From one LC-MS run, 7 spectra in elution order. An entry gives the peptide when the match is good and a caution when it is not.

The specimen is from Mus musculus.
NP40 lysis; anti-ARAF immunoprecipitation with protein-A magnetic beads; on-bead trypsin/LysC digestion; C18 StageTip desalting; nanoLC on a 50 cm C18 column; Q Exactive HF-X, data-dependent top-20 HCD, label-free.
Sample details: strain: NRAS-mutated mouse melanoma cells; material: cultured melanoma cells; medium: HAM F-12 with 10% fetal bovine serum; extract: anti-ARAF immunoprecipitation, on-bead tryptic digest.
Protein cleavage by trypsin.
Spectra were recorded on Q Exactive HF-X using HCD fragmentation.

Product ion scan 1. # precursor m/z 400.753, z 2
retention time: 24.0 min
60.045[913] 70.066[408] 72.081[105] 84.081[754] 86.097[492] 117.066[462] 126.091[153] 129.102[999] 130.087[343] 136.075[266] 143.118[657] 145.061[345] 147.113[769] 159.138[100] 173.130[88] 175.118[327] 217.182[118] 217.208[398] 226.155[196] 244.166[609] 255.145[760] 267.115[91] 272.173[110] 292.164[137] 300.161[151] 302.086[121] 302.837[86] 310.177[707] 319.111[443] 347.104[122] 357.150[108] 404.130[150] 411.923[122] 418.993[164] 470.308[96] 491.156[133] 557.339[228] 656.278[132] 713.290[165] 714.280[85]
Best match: not identified
Observed mass: 799.491 Da

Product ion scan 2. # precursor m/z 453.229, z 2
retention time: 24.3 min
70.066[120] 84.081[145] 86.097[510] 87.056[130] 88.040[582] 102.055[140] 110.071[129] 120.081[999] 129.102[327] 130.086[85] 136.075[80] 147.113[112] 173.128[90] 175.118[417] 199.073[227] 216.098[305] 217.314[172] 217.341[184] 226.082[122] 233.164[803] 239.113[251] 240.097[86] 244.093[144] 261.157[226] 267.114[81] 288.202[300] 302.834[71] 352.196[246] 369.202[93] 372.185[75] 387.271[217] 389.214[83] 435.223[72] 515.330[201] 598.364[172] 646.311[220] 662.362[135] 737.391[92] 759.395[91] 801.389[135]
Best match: NEM[+15.9949]QVLR
Match confidence: probable
Share of listed intensity explained: 32%
Bonds covered: 5 of 6
Protein match: Serine/threonine-protein kinase A-Raf (Araf, P04627)
Taxon: Mus musculus
Observed mass: 904.443 Da
Peak annotations: 175.118: y1, 288.202: y2, 387.271: y3, 515.330: y4, 662.362: y5, 244.093: b2, 598.364: y5-64, 226.082: b2-18, 87.056: a1, 216.098: a2, 86.097: Imm-L/I, 102.055: Imm-E

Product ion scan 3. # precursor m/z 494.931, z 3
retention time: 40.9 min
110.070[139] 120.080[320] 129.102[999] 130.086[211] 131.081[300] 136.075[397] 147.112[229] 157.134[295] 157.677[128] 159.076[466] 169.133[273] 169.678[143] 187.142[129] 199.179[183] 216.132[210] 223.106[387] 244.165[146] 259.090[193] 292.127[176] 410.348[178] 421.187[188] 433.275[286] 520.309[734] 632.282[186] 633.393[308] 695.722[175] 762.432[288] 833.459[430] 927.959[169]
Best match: none found
Observed mass: 1481.771 Da

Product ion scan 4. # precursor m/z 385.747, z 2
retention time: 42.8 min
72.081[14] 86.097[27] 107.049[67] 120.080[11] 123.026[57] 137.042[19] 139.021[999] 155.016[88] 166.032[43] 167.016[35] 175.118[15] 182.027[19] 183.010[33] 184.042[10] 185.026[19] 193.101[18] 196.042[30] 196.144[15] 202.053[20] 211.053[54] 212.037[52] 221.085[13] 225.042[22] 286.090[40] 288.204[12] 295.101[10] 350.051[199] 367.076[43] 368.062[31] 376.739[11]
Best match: unassigned
Observed mass: 769.479 Da

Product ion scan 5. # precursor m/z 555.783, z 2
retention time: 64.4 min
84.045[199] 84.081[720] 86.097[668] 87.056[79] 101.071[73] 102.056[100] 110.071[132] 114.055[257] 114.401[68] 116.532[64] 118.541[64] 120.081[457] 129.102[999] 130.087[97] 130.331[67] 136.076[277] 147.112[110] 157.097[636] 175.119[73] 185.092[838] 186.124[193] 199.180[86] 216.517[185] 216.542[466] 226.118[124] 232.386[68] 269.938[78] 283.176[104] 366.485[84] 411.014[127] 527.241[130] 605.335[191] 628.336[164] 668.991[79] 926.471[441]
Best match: unassigned
Observed mass: 1109.551 Da

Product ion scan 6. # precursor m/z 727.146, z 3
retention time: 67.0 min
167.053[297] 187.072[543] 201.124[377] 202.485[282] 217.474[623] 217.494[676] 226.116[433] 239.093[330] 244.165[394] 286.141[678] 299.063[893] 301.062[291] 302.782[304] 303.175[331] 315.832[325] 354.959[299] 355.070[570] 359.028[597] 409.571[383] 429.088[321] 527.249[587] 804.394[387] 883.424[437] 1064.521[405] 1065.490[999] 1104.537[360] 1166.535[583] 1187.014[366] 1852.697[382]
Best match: unidentified
Observed mass: 2178.416 Da

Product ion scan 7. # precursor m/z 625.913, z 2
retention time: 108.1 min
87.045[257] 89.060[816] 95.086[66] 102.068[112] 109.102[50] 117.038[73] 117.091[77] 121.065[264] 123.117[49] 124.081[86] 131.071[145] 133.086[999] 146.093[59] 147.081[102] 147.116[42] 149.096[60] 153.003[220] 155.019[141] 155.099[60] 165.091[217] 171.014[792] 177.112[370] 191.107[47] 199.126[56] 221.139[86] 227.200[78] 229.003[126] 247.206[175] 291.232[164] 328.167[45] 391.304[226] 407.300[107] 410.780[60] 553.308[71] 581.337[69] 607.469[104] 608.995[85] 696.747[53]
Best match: not identified
Observed mass: 1249.811 Da